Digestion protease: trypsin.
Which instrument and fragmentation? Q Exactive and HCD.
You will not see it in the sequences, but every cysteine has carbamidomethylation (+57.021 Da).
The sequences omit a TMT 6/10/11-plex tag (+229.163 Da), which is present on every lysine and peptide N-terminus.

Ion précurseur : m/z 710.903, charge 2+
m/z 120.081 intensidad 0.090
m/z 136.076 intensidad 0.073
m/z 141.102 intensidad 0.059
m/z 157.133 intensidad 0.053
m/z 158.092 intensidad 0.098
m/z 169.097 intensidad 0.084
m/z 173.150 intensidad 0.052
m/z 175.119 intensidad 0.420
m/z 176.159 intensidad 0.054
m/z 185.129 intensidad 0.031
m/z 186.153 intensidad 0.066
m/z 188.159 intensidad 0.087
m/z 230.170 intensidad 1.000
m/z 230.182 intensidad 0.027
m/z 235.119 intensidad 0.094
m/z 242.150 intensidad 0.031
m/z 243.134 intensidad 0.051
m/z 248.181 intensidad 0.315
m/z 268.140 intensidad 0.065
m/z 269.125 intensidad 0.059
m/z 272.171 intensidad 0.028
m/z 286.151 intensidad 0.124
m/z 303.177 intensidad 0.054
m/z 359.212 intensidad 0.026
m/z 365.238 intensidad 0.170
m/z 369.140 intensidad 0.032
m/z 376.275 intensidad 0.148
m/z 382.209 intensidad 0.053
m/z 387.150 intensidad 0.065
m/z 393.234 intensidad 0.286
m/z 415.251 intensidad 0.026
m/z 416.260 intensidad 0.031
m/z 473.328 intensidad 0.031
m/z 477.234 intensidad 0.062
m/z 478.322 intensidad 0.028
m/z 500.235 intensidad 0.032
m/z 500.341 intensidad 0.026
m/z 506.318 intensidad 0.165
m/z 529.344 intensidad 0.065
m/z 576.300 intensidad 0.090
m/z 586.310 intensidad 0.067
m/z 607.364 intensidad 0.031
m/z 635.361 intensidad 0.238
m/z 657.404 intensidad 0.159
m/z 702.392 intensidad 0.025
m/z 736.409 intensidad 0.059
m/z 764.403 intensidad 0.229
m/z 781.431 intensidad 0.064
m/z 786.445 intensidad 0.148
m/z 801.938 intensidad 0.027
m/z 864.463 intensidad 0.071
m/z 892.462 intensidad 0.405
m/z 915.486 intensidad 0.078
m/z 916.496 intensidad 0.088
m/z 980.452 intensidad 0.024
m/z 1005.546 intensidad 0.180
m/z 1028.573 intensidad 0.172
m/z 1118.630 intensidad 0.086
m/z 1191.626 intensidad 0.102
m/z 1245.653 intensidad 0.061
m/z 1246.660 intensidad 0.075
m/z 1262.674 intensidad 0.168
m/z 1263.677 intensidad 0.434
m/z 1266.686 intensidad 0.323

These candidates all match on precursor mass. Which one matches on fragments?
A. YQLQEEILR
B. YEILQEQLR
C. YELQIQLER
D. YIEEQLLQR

Candidate D. Compare the matched b and y ions: 3 for A, 7 for B, 5 for C and 15 for D.

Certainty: secure
Identified fragments: 230.170 [cleaved tag]; 175.119 [y1]; 892.462 [b5]; 393.234 [b1]; 635.361 [b3]; 764.403 [b4]; 1005.546 [b6]; 1028.573 [y8]; 365.238 [a1]; 506.318 [b2]; 657.404 [y5]; 786.445 [y6]; 286.151 [y2-NH3]; 158.092 [y1-NH3]; 916.496 [y7 iso1]; 1118.630 [b7]; 915.486 [y7]; 136.076 [Imm-Y]; 864.463 [a5]; 529.344 [y4]; 387.150 [int. EEQ]; 736.409 [a4]; 303.177 [y2]; 243.134 [int. IE]; 369.140 [int. EEQ-H2O]; 500.235 [int. IEEQ]; 416.260 [y3]; 242.150 [int. QL]; 607.364 [a3]; 478.322 [a2]; 702.392 [p-NH3++]